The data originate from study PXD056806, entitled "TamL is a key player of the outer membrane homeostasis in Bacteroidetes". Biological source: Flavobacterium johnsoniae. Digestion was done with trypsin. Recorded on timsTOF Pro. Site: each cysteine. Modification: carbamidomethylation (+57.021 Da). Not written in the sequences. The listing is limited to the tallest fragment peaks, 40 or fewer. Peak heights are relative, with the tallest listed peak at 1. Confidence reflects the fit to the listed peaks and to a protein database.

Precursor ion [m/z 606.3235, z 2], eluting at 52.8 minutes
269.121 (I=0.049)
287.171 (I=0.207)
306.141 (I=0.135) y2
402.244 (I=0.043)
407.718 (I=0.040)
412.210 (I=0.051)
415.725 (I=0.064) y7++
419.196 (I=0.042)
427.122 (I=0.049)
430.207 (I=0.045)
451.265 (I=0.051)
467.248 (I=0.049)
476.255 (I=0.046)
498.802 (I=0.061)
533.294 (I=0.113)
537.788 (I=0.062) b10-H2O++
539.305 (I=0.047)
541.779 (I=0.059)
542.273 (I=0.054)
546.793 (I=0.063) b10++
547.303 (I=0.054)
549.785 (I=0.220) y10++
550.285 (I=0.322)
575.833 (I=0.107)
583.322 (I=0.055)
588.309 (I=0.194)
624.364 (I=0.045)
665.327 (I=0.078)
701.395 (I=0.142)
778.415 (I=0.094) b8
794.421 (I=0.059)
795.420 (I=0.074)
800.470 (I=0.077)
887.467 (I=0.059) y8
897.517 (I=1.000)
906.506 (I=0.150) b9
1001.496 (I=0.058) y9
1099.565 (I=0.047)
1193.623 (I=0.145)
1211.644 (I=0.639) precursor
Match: IPNGPIADKWT
Conf.: confident
Modifications: none
Chemical formula: C56H86N14O16
Calculated monoisotopic mass: 1210.6346 Da
Intensity explained: 31%
Cleavages seen: 7 of 10
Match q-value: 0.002
Peptide ends: one end was not made by the enzyme